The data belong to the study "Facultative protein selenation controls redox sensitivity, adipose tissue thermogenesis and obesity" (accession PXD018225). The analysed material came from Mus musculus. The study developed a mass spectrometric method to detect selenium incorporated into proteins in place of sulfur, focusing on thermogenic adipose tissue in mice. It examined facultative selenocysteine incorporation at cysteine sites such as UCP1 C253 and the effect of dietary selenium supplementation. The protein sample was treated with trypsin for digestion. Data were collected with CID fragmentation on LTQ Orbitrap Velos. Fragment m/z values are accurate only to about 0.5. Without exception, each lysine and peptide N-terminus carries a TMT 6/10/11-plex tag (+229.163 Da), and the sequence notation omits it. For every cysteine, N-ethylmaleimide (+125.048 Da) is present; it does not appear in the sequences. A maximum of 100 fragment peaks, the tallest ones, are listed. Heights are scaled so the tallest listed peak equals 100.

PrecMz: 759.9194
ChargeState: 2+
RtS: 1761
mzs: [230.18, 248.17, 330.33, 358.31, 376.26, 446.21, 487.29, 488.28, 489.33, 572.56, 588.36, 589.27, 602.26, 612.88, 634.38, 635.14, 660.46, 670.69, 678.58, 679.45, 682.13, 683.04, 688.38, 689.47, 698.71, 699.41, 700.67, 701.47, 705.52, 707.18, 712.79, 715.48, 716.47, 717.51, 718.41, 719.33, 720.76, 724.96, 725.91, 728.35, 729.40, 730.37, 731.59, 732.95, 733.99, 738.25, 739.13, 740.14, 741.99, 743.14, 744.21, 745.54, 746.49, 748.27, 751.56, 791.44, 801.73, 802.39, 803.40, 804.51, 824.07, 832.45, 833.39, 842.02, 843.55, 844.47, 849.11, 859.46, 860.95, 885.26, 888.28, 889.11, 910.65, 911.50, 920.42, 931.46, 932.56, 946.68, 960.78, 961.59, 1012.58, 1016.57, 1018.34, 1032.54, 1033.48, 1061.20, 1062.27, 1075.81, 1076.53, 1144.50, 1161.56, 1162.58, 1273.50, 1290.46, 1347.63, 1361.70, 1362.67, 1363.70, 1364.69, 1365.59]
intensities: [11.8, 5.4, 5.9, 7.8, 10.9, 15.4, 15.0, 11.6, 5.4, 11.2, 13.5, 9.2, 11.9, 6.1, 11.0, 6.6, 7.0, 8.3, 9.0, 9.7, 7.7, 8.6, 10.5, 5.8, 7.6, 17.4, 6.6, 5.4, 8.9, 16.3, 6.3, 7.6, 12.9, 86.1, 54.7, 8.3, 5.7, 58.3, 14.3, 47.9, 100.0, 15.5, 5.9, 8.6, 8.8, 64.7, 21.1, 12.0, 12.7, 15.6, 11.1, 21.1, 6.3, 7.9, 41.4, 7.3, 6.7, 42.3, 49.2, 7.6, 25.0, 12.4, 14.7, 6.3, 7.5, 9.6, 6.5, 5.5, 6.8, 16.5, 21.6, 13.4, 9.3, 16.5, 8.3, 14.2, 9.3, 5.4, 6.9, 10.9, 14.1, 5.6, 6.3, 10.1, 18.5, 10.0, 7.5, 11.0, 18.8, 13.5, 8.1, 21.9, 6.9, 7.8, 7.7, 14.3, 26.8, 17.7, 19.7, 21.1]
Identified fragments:
- 376.26: y1
- 717.51: y3
- 832.45: y4
- 931.46: y5
- 1032.54: y6
- 1161.56: y7
- 487.29: b2
- 588.36: b3
- 802.39: b5
- 699.41: y3-H2O
- 1012.58: b6-H2O
- 330.33: a1
- 932.56: y5 iso1
Ranking: {"QETVDCLK": "99%"}
Formula: C60[13C]8H113N13[15N]2O21S | Calculated mass: 1517.8165 Da | Mass error: +5.1 ppm | Intensity explained: 17% | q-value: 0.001 | Stretches of unproven order: C6-L7